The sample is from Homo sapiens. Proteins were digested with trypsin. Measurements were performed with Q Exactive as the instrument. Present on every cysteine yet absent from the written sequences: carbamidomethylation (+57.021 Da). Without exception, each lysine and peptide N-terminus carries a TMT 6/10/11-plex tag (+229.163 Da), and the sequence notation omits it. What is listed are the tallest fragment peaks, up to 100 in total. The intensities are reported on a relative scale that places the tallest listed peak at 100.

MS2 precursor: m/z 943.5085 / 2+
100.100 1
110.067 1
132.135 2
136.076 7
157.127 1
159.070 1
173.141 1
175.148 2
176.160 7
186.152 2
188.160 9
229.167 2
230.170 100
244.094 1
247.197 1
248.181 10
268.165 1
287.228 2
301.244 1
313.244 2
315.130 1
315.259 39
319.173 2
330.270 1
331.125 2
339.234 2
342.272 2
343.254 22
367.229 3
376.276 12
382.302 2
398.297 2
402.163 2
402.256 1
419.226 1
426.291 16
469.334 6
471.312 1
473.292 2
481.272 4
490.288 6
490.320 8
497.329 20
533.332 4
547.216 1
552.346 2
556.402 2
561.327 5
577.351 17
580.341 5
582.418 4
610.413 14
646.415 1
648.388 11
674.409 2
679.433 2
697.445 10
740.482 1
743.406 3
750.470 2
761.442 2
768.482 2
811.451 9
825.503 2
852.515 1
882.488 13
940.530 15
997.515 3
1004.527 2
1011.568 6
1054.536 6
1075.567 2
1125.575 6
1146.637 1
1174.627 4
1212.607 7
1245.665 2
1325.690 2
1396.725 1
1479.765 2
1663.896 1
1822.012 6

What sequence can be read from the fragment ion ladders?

Precursor neutral mass is 1885.002 Da (m/z 943.5085, charge state 2+).

In the y series, reading runs from the C-terminus and begins at water plus a proton (19.018):
y1 376.276: +357.258 = K(+229.16)
y2 490.320: +114.044 = N
y3 577.351: +87.031 = S
y4 648.388: +71.037 = A
y5 811.451: +163.063 = Y
y6 882.488: +71.037 = A
y7 997.515: +115.027 = D
y8 1054.536: +57.021 = G
y9 1125.575: +71.039 = A
y10 1212.607: +87.032 = S
y11 1325.690: +113.083 = L/I
How far from the last y ion to MH+? 560.32 = unidentified residues

b series (read from the N-terminus; start 1.007, a proton):
b1 343.254: +342.247 = L/I with the terminal +229.16
b2 490.288: +147.034 = M(+15.99)
b3 561.327: +71.039 = A
b4 674.409: +113.082 = L/I
b5 761.442: +87.033 = S
b ion 1004.527: +243.085 = a gap (could be D + Q, or E + N, or G + W, in either order)
b ion 1075.567: +71.040 = A

Match: IM[+15.9949]AISAGDAYASNK, calculated mass 1885.002 Da. Note that the steps do not separate L from I.

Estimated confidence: near certain
Explained peaks: 136.076 imm Y; 230.170 tag ion; 244.094 int. AGD; 315.130 int. AGDA; 315.259 a1; 331.125 int. SAGD; 343.254 b1; 376.276 y1; 426.291 b2-CH4SO; 473.292 y2-NH3; 490.288 b2; 490.320 y2; 497.329 b3-CH4SO; 533.332 a3; 561.327 b3; 577.351 y3; 610.413 b4-CH4SO; 646.415 a4; 648.388 y4; 674.409 b4; 697.445 b5-CH4SO; 761.442 b5; 768.482 b6-CH4SO; 811.451 y5; 825.503 b7-CH4SO; 882.488 y6; 940.530 b8-CH4SO; 997.515 y7; 1004.527 b8; 1011.568 b9-CH4SO; 1054.536 y8; 1075.567 b9; 1125.575 y9; 1174.627 b10-CH4SO; 1212.607 y10; 1245.665 b11-CH4SO; 1325.690 y11; 1479.765 y13-CH4SO